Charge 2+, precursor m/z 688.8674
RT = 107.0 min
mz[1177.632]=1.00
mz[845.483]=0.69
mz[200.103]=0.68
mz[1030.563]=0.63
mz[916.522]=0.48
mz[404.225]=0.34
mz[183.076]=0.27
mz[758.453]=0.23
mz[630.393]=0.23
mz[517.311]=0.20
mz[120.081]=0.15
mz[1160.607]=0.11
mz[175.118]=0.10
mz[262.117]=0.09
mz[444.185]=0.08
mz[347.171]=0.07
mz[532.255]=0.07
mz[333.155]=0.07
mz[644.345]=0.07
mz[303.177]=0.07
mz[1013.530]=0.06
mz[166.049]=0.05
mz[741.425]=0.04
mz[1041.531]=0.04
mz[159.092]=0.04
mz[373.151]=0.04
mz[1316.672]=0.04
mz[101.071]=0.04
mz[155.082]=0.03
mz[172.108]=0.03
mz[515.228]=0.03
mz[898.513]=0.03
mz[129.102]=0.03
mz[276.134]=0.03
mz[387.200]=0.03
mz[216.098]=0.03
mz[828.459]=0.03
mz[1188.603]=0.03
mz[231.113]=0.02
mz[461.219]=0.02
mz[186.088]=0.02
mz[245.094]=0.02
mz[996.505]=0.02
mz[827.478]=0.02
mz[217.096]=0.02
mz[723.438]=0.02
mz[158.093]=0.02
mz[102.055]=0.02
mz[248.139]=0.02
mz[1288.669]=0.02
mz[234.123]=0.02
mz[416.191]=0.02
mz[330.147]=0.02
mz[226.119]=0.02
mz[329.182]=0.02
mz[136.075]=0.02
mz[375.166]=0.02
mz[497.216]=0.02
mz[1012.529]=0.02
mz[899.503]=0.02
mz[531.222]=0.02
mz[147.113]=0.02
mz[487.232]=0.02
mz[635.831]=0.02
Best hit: AQFNASQLITQR, 99%
PTMs: none
Chemical formula: C59H97N19O19
Calculated monoisotopic mass: 1375.7208 Da
Precursor mass error: -0.4 ppm
Matched intensity: 91%
Bonds covered: 10 of 11
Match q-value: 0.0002
Organism: Saccharomyces cerevisiae
Precursor neutral mass: 1375.720 Da
Specificity: one end was not made by the enzyme
Residues the ladder does not order: A1-Q2
Matched peaks:
mz[1177.632]=1.00 [y10]
mz[845.483]=0.69 [y7]
mz[200.103]=0.68 [b2]
mz[1030.563]=0.63 [y9]
mz[916.522]=0.48 [y8]
mz[404.225]=0.34 [y3]
mz[183.076]=0.27 [b2-17]
mz[758.453]=0.23 [y6]
mz[630.393]=0.23 [y5]
mz[517.311]=0.20 [y4]
mz[120.081]=0.15 [Imm-F]
mz[1160.607]=0.11 [y10-17]
mz[175.118]=0.10 [y1]
mz[262.117]=0.09 [internal-FN]
mz[444.185]=0.08 [b4-17]
mz[347.171]=0.07 [b3]
mz[532.255]=0.07 [b5]
mz[333.155]=0.07 [internal-FNA]
mz[644.345]=0.07 [y11-18(2+)]
mz[303.177]=0.07 [y2]
mz[1013.530]=0.06 [y9-17]
mz[166.049]=0.05 [unknown]
mz[741.425]=0.04 [y6-17]
mz[1041.531]=0.04 [unknown]
mz[159.092]=0.04 [unknown]
mz[373.151]=0.04 [unknown]
mz[1316.672]=0.04 [unknown]
mz[101.071]=0.04 [Imm-Q]
mz[155.082]=0.03 [unknown]
mz[172.108]=0.03 [a2]
mz[515.228]=0.03 [b5-17]
mz[898.513]=0.03 [y8-18]
mz[129.102]=0.03 [unknown]
mz[276.134]=0.03 [internal-QF]
mz[387.200]=0.03 [y3-17]
mz[216.098]=0.03 [internal-SQ]
mz[828.459]=0.03 [y7-17]
mz[1188.603]=0.03 [unknown]
mz[231.113]=0.02 [unknown]
mz[461.219]=0.02 [b4]
mz[186.088]=0.02 [internal-NA]
mz[245.094]=0.02 [unknown]
mz[996.505]=0.02 [unknown]
mz[827.478]=0.02 [y7-18]
mz[217.096]=0.02 [unknown]
mz[723.438]=0.02 [unknown]
mz[158.093]=0.02 [y1-17]
mz[102.055]=0.02 [unknown]
mz[248.139]=0.02 [internal-QF-28]
mz[1288.669]=0.02 [y11-17]
mz[234.123]=0.02 [internal-FN-28]
mz[416.191]=0.02 [unknown]
mz[330.147]=0.02 [b3-17]
mz[226.119]=0.02 [unknown]
mz[329.182]=0.02 [internal-SQL]
mz[136.075]=0.02 [unknown]
mz[375.166]=0.02 [unknown]
mz[497.216]=0.02 [unknown]
mz[1012.529]=0.02 [unknown]
mz[899.503]=0.02 [unknown]
mz[531.222]=0.02 [unknown]
mz[147.113]=0.02 [unknown]
mz[487.232]=0.02 [unknown]
mz[635.831]=0.02 [unknown]

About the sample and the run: Source species: Saccharomyces cerevisiae. Recorded for this sample: material: mitochondria. Cleavage enzyme: trypsin. The mass spectrometer used for acquisition was Orbitrap Exploris 480.